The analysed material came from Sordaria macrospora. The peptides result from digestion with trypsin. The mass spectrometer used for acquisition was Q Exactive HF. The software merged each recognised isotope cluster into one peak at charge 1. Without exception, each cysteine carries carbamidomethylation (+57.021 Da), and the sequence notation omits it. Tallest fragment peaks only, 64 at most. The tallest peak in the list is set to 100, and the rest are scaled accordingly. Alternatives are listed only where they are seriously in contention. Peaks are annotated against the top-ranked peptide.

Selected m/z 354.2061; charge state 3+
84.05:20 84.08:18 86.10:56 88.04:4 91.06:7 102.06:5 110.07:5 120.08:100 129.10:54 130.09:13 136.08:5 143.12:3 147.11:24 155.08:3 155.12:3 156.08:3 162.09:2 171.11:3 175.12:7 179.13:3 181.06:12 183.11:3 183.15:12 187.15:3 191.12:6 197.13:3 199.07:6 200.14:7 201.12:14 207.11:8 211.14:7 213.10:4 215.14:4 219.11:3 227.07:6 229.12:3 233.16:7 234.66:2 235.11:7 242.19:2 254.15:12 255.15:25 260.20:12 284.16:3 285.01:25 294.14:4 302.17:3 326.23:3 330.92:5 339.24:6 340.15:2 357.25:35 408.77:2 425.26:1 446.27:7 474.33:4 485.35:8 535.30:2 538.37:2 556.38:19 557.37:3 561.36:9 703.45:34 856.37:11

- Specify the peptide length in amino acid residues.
  It has 9 residues.

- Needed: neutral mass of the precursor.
  Evaluating 3 × (m/z − 1.00728) gives 1059.596 Da.

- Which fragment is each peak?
  m/z 147.11: y1 +K
m/z 260.20: y2 +I
m/z 357.25: y3 +P
m/z 179.13: y3^2+
m/z 485.35: y4 +K
m/z 556.38: y5 +A
m/z 703.45: y6 +F
m/z 408.77: y7^2+ +L
m/z 129.10: y1-H2O
m/z 130.09: y1-NH3
m/z 242.19: y2-H2O
m/z 339.24: y3-H2O
m/z 234.66: y4-NH3^2+
m/z 227.07: b2-H2O
m/z 340.15: b3-H2O
m/z 102.06: a1
m/z 183.15: int PI-CO
m/z 191.12: int FA-CO
m/z 200.14: int AK
m/z 201.12: int DL-CO
m/z 211.14: int PI
m/z 219.11: int FA
m/z 229.12: int DL
m/z 84.05: E-H2O immonium
m/z 84.08: K-NH3 immonium
m/z 86.10: L/I immonium
m/z 88.04: D immonium
m/z 120.08: F immonium

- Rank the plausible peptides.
  EDLFAKPIK (0.99)